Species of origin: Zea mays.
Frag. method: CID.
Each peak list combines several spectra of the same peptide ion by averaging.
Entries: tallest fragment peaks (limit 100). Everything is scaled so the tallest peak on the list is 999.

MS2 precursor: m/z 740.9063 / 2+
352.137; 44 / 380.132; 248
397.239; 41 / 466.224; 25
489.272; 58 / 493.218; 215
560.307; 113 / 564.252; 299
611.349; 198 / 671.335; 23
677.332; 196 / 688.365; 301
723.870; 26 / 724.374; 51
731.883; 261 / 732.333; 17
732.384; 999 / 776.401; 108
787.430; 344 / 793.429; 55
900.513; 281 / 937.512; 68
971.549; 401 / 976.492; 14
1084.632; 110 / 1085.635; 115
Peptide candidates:
  QMHLALVQASNLR, secure
Elemental formula: C63H109N21O18S | Theoretical neutral mass: 1479.7980 Da | Cleavages seen: 8 of 12 | Stretches of unproven order: Q1-M2, S10-R13
Explained peaks: 489.272 [y4], 560.307 [y5 +A], 688.365 [y6 +Q], 787.430 [y7 +V], 900.513 [y8 +L], 971.549 [y9 +A], 1084.632 [y10 +L], 611.349 [y11++ +H], 793.429 [b7], 671.335 [y6-NH3], 380.132 [b3-NH3], 493.218 [b4-NH3], 564.252 [b5-NH3], 677.332 [b6-NH3], 776.401 [b7-NH3], 731.883 [p-H2O++], 732.384 [p-NH3++], 1085.635 [y10 isotope]